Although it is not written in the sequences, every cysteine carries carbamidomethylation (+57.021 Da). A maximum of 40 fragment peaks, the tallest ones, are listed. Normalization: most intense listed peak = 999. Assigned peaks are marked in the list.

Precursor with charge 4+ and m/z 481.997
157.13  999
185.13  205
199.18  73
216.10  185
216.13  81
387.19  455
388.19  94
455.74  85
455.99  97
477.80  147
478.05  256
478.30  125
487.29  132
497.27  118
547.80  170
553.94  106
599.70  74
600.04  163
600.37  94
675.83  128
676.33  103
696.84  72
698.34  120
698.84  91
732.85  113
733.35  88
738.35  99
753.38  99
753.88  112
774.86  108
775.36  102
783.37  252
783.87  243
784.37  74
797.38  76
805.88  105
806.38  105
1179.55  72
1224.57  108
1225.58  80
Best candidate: none found
Precursor neutral mass: 1923.959 Da

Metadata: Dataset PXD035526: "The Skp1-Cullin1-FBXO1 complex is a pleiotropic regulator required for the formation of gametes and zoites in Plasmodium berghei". Sampled organism(s): Plasmodium berghei anka. Conditions of this sample: strain: ANKA; extract: anti-HA co-immunoprecipitation. Fragment m/z values are accurate only to about 0.5.